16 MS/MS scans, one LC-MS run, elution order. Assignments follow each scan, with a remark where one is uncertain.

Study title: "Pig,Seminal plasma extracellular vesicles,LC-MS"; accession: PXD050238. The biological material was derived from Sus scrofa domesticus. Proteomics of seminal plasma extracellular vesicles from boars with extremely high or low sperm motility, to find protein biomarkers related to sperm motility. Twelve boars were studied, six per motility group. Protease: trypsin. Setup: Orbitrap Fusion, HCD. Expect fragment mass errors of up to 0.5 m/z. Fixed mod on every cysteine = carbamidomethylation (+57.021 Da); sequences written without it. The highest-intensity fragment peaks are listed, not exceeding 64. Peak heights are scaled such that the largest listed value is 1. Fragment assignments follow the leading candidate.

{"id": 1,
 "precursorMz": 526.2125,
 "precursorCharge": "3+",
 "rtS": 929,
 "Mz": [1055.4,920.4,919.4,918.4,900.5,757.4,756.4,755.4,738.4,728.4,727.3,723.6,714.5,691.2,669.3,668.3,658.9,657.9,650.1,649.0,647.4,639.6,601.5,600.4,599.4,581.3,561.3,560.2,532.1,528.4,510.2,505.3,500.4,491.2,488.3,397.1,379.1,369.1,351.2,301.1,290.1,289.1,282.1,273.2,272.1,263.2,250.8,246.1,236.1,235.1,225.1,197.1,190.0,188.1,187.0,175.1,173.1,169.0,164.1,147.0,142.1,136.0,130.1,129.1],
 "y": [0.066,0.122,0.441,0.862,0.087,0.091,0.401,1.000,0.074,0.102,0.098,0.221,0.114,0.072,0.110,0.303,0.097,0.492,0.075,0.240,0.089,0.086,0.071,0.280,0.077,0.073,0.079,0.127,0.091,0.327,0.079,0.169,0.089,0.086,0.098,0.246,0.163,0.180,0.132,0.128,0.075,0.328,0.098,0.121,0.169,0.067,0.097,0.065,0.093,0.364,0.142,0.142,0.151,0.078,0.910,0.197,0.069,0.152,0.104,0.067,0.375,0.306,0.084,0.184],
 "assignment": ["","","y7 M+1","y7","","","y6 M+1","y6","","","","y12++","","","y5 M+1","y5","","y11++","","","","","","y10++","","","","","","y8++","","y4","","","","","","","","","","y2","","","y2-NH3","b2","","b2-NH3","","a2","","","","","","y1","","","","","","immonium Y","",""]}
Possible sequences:
  MMN(+0.98)GSHYSYSENR (0.99)
Elemental formula: C64H93N19O24S2

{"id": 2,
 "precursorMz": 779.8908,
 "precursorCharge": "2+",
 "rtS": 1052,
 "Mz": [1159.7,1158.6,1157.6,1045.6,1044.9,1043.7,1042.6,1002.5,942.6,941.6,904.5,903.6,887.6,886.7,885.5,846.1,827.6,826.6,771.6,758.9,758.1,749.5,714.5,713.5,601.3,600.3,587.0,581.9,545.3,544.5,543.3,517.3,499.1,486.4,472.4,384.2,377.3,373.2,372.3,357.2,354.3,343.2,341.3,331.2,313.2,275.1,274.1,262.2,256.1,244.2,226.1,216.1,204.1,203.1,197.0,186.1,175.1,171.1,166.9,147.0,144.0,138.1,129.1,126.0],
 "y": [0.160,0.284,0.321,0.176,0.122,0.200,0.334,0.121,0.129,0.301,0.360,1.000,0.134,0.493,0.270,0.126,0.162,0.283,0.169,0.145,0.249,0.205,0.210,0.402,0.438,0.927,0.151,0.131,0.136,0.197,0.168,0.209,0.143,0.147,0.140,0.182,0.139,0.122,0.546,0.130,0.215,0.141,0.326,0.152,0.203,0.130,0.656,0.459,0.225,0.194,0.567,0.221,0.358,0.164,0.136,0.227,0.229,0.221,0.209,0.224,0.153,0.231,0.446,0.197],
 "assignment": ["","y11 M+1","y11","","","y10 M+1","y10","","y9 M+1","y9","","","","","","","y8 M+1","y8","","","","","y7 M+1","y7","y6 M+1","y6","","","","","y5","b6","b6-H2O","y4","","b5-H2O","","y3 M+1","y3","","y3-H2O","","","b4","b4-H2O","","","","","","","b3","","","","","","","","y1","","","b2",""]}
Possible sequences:
  GASDAN(+0.98)TDLIGGNPKK (0.98)
Elemental formula: C64H107N19O26

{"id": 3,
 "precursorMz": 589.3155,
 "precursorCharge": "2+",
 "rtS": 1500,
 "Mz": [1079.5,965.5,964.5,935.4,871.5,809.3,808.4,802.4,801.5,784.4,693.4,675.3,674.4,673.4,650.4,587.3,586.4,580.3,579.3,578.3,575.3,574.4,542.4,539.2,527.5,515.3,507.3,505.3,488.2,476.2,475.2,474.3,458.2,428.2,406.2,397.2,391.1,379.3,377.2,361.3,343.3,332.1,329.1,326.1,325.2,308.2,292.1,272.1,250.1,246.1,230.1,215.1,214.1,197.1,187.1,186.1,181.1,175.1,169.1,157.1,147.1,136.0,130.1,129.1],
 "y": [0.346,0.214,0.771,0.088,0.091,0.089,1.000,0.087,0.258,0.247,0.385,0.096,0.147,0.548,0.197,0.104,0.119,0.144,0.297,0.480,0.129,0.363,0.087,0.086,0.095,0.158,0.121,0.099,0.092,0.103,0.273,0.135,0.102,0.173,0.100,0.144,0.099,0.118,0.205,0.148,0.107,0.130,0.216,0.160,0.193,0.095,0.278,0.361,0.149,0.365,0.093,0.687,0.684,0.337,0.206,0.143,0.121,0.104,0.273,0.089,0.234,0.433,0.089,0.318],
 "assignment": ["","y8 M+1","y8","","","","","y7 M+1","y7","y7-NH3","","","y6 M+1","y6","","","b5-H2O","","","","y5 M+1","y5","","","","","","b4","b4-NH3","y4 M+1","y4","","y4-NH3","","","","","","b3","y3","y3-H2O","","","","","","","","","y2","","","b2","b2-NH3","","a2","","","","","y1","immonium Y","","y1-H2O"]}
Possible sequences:
  VNYQVVNN(+0.98)VK (0.95)
Elemental formula: C52H84N14O17

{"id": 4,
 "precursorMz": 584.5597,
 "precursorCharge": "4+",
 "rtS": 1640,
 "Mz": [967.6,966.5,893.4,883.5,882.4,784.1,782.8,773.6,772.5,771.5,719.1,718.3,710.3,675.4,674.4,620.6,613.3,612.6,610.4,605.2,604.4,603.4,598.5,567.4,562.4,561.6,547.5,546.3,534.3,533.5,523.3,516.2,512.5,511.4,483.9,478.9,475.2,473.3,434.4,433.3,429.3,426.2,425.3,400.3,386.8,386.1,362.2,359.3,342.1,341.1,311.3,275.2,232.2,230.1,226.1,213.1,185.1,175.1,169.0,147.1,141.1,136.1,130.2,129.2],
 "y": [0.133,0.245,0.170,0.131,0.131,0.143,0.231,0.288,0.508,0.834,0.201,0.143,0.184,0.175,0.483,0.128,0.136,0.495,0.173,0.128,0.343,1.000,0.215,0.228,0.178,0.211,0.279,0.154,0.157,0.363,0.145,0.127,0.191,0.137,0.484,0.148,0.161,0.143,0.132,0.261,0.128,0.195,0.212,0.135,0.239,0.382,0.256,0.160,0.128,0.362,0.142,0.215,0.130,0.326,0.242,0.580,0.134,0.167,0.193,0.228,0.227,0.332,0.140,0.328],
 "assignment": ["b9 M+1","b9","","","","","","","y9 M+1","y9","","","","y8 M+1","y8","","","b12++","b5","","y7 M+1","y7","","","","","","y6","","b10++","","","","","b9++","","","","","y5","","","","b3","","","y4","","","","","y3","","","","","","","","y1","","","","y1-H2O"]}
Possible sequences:
  DKRPLSGPDVGTPDQPAGLASGAK isolated at M+1 (0.99)
Elemental formula: C99H164N30O35

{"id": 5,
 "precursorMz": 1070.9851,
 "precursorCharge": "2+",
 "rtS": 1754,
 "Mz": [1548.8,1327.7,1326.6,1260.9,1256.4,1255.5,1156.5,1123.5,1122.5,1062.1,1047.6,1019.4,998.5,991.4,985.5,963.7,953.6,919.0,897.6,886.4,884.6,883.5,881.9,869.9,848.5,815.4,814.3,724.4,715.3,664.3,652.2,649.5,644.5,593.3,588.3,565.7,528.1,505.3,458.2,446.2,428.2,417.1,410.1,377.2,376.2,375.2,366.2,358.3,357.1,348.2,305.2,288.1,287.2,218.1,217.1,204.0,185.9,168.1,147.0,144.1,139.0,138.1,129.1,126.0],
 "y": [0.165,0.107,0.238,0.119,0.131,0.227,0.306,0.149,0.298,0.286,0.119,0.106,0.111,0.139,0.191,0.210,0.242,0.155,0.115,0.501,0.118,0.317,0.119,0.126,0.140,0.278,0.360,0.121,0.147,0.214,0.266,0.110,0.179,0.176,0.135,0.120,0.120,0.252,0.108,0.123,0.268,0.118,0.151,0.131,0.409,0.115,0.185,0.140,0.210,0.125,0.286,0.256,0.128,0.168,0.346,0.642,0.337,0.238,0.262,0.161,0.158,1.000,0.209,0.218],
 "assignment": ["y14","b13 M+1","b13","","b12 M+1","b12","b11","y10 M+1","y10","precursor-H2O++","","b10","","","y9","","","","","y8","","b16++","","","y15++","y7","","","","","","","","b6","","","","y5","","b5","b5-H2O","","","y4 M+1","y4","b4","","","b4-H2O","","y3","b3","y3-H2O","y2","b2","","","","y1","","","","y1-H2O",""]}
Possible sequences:
  SEASAFSN(+0.98)SHHVAYFEASAK (0.90)
Elemental formula: C94H133N25O33

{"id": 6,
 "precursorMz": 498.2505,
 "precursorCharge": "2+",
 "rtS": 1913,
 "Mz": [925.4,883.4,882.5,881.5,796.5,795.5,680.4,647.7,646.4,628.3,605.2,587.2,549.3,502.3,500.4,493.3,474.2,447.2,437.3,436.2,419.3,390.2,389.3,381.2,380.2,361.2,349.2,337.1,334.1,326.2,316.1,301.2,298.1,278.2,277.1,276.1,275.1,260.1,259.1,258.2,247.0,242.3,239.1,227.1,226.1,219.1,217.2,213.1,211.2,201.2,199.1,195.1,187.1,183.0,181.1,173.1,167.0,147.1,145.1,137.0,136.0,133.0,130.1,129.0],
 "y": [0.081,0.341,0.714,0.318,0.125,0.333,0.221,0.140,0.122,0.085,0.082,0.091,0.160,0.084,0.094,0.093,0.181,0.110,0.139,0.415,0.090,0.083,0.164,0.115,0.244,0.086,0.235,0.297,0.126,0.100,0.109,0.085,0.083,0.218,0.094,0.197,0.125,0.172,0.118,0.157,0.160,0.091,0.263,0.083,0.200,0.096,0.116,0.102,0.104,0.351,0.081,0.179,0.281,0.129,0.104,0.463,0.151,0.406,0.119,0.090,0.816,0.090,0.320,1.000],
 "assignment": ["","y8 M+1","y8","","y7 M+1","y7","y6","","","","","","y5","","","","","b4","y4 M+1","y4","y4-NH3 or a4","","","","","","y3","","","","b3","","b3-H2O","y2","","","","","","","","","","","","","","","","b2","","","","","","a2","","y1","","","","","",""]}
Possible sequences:
  ISN(+0.98)MISAMK (0.99)
Elemental formula: C41H74N10O14S2

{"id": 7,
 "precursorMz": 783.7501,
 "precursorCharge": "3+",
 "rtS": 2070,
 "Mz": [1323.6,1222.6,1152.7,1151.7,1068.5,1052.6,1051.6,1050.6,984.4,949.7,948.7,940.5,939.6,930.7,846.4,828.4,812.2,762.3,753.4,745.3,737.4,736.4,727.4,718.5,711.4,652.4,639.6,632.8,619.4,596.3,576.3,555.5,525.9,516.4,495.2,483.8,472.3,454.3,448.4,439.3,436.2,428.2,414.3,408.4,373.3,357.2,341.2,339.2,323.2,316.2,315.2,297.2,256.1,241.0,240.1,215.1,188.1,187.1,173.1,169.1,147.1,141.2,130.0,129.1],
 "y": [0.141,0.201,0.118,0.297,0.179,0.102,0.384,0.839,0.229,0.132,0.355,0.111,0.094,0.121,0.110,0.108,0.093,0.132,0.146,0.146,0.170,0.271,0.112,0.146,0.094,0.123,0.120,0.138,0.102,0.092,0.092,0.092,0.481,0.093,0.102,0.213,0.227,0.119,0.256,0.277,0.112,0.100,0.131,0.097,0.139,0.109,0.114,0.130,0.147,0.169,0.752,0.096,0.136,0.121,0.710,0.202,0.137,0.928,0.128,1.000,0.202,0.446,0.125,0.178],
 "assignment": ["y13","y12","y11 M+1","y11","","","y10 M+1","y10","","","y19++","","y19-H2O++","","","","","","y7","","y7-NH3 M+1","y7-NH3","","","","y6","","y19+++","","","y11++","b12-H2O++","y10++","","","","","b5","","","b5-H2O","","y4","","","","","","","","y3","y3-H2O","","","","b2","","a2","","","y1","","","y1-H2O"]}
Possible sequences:
  TLPAAPASTN(+0.98)TTATPSLTHTVPAK (0.90)
Elemental formula: C102H169N27O36

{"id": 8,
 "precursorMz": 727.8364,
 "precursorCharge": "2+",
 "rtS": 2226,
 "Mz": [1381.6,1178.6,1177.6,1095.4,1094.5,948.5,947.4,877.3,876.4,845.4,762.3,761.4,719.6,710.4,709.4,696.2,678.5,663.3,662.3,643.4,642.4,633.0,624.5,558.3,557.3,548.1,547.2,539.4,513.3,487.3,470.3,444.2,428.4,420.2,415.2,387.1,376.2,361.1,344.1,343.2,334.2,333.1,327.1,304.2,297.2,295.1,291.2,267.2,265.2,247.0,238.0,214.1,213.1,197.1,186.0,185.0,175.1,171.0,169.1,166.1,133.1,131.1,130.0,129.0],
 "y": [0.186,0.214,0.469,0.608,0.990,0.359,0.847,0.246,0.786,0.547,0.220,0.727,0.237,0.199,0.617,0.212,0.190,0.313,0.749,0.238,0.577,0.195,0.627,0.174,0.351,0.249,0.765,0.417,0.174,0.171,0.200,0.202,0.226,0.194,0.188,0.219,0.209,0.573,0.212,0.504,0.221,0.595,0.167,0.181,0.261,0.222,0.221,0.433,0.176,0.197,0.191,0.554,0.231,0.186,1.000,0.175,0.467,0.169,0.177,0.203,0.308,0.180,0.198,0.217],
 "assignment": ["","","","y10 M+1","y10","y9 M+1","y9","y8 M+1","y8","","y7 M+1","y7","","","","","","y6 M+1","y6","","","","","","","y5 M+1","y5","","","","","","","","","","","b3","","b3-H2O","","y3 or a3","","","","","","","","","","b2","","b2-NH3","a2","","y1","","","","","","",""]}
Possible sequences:
  NVM(+15.99)FAN(+0.98)VDVDSAR (0.98)
Elemental formula: C60H95N17O23S

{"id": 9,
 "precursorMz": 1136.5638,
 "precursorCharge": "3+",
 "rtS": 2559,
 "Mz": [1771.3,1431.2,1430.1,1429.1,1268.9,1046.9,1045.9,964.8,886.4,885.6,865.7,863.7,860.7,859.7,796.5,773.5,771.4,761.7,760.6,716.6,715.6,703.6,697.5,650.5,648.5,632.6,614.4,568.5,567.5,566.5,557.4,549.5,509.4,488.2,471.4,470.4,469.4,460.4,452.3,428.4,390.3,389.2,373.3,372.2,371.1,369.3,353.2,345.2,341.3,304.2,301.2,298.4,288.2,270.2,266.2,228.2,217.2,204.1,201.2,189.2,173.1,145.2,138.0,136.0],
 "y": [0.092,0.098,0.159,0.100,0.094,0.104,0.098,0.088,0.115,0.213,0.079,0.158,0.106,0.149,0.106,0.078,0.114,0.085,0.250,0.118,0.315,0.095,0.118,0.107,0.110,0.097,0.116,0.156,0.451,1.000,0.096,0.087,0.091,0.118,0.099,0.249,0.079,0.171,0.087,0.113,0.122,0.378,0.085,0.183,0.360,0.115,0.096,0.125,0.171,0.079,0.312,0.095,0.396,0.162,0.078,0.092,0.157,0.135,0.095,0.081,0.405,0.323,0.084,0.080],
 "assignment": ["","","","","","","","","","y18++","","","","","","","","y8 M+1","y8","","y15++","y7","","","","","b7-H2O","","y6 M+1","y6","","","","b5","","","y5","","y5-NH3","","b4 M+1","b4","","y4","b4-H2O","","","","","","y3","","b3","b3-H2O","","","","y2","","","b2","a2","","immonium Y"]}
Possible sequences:
  TADTVSGTVGTYRTLDPDQPASQ(+0.98)SVVGHPPAPGK (0.65)
  TADTVSGTVGTYRTLDPDQ(+0.98)PASQSVVGHPPAPGK (0.15)
The doubt is over which residue is modified.

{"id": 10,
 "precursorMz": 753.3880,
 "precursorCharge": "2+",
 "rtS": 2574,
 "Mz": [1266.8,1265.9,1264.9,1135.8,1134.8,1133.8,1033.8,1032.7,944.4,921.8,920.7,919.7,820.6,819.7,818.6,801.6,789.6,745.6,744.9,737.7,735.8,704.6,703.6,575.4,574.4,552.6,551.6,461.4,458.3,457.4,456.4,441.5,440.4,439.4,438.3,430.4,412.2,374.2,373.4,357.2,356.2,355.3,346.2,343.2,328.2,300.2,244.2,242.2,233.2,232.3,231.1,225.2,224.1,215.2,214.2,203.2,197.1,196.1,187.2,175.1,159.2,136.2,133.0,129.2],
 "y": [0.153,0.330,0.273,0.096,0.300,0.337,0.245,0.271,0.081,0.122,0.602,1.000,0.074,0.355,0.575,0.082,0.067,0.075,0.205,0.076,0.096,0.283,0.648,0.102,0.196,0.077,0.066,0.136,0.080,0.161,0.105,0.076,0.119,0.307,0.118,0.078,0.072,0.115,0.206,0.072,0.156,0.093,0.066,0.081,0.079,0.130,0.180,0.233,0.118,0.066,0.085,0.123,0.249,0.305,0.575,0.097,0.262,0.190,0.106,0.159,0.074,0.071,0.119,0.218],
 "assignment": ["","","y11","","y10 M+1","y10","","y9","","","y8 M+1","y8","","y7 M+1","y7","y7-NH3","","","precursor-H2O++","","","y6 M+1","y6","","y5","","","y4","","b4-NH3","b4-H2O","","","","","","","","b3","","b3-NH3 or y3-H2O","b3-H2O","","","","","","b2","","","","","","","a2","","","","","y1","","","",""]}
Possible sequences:
  QLMTLTN(+0.98)ELSQAR (0.95)
Elemental formula: C62H108N18O23S

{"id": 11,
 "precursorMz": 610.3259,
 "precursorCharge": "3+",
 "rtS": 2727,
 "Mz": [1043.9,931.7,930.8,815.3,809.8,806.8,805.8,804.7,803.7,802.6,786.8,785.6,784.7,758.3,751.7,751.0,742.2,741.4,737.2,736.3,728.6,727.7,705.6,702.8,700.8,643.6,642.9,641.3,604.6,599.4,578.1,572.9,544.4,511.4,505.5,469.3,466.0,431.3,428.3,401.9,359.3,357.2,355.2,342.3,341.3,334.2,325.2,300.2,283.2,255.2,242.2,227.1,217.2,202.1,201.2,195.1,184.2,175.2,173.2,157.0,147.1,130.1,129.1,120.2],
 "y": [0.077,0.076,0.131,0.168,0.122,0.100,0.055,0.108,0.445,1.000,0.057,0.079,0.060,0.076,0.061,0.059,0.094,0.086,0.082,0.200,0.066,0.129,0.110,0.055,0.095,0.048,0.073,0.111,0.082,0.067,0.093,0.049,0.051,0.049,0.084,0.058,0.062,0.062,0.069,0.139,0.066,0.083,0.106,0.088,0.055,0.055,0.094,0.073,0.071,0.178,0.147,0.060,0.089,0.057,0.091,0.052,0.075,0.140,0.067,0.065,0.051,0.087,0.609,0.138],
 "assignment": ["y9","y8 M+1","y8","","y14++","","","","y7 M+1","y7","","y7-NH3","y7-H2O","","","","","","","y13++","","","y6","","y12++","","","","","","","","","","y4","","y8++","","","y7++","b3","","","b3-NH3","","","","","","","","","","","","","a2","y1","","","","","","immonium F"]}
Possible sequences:
  NPFAN(+0.98)IQLKPTVTNDR (0.90)
  NPFANIQ(+0.98)LKPTVTNDR (0.05)
The doubt is over which residue is modified.
Elemental formula: C80H129N23O26

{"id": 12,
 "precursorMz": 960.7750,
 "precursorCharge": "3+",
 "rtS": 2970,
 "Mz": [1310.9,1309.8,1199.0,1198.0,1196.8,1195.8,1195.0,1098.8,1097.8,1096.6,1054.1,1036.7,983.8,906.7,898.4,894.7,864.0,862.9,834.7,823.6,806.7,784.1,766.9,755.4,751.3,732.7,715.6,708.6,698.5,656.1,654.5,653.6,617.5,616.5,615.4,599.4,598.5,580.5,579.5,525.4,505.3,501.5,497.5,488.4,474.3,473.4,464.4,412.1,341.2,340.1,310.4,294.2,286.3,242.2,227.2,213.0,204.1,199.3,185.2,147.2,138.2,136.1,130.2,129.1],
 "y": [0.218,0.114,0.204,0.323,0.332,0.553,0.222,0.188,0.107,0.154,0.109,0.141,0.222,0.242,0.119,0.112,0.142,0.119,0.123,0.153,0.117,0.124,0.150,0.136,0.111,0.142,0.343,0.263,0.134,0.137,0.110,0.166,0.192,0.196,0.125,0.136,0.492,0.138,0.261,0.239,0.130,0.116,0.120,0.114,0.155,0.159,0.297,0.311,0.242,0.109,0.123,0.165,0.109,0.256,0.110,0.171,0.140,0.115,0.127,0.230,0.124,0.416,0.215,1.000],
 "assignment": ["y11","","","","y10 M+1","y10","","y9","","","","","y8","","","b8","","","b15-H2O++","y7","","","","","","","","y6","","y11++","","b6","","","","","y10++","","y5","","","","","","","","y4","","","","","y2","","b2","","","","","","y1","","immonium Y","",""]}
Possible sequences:
  LKPENAIQNNDGLYDPDCDEN(+0.98)GLFK (0.98)
Elemental formula: C123H186N32O46S

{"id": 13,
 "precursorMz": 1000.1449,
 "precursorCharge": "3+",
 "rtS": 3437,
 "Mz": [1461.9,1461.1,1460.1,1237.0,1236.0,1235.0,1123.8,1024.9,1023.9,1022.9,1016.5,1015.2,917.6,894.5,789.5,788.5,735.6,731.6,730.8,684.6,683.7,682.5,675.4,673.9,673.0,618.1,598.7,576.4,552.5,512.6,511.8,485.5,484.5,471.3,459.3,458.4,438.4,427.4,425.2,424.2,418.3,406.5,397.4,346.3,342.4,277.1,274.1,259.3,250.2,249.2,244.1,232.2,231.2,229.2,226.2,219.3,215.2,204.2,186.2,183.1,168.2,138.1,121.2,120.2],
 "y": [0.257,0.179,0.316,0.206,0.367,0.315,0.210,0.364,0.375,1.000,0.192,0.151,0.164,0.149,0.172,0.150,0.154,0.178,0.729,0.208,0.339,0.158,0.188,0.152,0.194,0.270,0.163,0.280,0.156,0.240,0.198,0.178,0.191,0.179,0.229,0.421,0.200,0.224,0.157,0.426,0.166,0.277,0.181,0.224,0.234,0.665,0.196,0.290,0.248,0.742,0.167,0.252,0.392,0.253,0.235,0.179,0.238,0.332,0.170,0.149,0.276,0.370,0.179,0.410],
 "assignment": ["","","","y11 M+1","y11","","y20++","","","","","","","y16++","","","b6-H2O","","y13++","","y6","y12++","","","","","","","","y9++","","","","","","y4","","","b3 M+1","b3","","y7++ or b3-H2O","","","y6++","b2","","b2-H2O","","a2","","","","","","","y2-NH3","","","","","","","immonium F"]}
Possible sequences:
  EFFVDDSEEIVEVPQPDPN(+0.98)QPKPEGR (0.50)
  EFFVDDSEEIVEVPQPDPNQPKPEGR isolated at M+1 (0.25)
  EFFVDDSEEIVEVPQPDPNQ(+0.98)PKPEGR (0.10)
  EFFVDDSEEIVEVPQ(+0.98)PDPNQPKPEGR (0.10)

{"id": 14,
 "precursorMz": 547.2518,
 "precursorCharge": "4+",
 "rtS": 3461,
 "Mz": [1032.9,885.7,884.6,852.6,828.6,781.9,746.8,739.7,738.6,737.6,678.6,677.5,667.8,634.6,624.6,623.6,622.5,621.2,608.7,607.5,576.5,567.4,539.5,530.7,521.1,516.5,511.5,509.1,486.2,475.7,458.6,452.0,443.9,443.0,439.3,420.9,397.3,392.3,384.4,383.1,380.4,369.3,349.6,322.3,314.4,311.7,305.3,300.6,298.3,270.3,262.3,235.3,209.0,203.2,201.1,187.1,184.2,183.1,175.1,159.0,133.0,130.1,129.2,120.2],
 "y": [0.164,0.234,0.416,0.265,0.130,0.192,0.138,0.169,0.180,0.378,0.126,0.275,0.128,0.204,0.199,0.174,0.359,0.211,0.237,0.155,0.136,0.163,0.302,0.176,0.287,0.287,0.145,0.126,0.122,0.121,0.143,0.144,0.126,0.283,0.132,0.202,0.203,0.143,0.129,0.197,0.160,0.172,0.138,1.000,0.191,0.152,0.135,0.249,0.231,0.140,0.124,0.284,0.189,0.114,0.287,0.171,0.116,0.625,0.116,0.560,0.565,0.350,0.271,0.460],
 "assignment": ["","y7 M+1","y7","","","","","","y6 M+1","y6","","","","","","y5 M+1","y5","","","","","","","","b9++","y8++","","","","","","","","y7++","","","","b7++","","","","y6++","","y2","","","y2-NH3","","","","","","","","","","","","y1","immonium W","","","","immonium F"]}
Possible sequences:
  EVVCHASAWDFFN(+0.98)GKDFR (0.98)
Elemental formula: C99H136N26O29S

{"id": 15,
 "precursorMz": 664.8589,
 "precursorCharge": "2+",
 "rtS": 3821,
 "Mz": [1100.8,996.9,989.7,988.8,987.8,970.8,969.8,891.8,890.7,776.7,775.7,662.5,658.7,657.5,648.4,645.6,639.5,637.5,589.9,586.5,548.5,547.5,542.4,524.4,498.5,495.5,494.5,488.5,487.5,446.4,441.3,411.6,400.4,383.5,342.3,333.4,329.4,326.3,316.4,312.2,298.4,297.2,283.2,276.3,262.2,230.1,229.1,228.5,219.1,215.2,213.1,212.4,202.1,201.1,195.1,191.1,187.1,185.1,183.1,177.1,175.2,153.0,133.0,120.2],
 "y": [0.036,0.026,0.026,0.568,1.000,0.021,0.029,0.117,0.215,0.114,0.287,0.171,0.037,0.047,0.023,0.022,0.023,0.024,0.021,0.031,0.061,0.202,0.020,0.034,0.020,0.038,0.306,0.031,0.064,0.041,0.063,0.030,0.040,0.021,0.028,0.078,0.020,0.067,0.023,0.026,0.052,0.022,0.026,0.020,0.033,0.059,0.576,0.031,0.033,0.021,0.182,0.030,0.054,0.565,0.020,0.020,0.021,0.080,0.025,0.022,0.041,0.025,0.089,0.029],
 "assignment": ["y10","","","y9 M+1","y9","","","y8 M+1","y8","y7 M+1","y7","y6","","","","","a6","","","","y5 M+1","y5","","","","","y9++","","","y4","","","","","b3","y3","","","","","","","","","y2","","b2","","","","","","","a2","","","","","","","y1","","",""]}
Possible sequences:
  DLLPDLN(+0.98)TIASR (0.98)
Elemental formula: C57H97N15O21

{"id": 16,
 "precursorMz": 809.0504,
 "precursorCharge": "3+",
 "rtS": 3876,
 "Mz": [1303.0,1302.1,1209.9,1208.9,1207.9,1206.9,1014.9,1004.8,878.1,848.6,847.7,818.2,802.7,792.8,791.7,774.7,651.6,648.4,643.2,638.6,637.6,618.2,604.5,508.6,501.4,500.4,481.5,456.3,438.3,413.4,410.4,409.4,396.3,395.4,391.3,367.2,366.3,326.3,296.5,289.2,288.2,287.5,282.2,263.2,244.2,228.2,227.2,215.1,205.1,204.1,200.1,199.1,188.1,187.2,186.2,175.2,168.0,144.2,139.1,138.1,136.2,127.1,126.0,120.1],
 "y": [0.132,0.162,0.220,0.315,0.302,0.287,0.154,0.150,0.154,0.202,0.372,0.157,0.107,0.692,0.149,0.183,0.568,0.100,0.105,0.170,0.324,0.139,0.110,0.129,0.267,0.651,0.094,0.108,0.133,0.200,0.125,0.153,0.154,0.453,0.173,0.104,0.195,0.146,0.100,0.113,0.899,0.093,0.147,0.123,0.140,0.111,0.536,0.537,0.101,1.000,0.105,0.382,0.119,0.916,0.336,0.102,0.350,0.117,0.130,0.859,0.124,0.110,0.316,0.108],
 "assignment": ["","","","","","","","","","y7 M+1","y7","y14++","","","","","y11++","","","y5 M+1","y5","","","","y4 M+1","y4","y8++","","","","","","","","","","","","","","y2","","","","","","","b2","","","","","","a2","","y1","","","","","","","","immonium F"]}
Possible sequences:
  TLFDQWMSDPENNPIHPN(+0.98)LR (0.85)
Elemental formula: C107H157N29O34S